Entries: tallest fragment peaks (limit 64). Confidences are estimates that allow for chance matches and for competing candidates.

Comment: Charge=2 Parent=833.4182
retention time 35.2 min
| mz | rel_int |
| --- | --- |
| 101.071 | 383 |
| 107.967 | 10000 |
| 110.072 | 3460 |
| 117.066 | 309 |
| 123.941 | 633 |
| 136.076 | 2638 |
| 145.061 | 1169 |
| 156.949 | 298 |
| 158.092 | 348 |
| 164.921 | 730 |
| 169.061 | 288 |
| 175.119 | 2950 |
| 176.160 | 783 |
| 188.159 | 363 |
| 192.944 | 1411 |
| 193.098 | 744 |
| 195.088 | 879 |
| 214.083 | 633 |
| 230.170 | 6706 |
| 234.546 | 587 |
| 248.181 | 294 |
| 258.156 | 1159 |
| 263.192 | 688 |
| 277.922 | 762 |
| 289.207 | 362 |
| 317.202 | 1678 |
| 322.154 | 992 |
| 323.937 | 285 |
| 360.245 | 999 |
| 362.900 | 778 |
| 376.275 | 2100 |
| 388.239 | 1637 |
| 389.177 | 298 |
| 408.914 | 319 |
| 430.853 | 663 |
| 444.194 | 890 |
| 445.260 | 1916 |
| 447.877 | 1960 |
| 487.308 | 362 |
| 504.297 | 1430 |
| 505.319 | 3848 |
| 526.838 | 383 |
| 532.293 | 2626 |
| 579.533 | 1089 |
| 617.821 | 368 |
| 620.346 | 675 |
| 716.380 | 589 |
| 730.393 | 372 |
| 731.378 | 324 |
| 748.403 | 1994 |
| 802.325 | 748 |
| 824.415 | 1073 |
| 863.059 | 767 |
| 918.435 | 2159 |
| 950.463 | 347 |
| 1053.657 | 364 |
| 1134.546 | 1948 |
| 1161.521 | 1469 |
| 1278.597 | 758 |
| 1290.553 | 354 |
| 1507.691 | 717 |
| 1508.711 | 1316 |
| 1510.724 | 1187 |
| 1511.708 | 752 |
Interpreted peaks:
y1 376.275
y2 505.319
y3 620.346
y4 748.403
y6 950.463
y8 1134.546
y10 1278.597
b1 317.202
b2 388.239
b3 445.260
b4 532.293
b6 716.380
b8 918.435
b10 1161.521
b11 1290.553
y2-H2O 487.308
y4-H2O 730.393
y4-NH3 731.378
a1 289.207
a2 360.245
a4 504.297
p-H2O^2 824.415
imm. Q 101.071
tag ion 230.170
Possible identities:
  (+229.16)-SAGSPSSDQDEK(+229.16) [0.99]
Mods: a TMT 6/10/11-plex tag on the N-terminus and a TMT 6/10/11-plex tag on K12
Formula: C62[13C]8H114N16[15N]2O28
Intensity explained: 45%
Backbone bonds with an ion: 9 of 11
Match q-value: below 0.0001
Stretches of unproven order: P5-S6, S7-D8

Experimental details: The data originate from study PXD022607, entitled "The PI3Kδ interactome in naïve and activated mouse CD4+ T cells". Derived from Mus musculus. Recorded for this sample: material: CD4+ T cell blasts; extract: streptavidin affinity purification; mixed: p110δ-AviTag vs control pull-down, unstimulated vs TCR-stimulated. Protein digestion was performed with trypsin. Fragmentation by HCD; spectra measured on Q Exactive Plus.